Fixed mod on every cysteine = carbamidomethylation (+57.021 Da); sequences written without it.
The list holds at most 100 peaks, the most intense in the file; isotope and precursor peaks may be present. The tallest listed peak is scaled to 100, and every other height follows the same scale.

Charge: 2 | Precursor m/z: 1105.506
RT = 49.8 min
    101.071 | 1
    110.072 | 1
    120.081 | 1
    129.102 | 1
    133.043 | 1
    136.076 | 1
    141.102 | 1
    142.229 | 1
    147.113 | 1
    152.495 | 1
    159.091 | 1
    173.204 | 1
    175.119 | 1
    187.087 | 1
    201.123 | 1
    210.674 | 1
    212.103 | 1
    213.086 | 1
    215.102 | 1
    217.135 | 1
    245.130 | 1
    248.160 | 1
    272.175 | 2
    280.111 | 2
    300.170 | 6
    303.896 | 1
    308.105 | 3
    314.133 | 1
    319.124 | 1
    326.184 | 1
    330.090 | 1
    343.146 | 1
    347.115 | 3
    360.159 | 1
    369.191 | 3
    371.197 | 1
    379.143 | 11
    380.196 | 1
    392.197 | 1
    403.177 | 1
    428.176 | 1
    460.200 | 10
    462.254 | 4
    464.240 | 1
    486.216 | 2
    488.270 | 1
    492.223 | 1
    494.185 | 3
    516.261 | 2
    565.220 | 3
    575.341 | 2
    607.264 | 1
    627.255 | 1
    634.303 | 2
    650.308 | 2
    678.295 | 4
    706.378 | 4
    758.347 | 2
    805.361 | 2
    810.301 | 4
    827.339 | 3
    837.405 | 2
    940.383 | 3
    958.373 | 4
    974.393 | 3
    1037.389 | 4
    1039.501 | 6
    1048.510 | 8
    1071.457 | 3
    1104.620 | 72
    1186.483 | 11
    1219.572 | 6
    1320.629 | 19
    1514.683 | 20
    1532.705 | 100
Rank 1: IWCFAPDTNGPNMMIDVTK (prob. 99%)
Calculated monoisotopic mass: 2209.0006 Da
Intensity explained: 62%
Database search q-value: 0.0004
Protein: Elongation factor Tu, chloroplastic (PPAR00522_LOCUS3207, A0A6U0UDS7)
Peak identities: 120.081 is immonium F, 129.102 is y1-H2O, 133.043 is immonium C(cam), 147.113 is y1, 159.091 is immonium W, 201.123 is internal-VT, 212.103 is internal-PN, 213.086 is internal-PD, 215.102 is internal-DV, 217.135 is internal-MI-CO, 245.130 is internal-MI, 248.160 is y2, 272.175 is a2, 280.111 is internal-CF-CO, 300.170 is b2, 308.105 is internal-CF, 314.133 is internal-PDT, 319.124 is internal-WC-CO, 347.115 is internal-WC, 360.159 is internal-MID, 379.143 is internal-CFA, 428.176 is internal-PDTN, 460.200 is b3, 462.254 is y4, 494.185 is internal-WCF, 565.220 is internal-WCFA, 575.341 is y5, 607.264 is b4, 650.308 is a5, 678.295 is b5, 706.378 is y6, 758.347 is y14-NH3(2+), 837.405 is y7, 1048.510 is y9, 1219.572 is y11, 1320.629 is y12, 1514.683 is y14-H2O, 1532.705 is y14

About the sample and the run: The sample comes from Polytomella sp. SAG 198.80. The sample: strain: SAG 198.80; material: cells; medium: HAP medium with acetate (1 gC/L); time: exponential growth phase. Digestion protease: trypsin. Instrument | Q Exactive HF.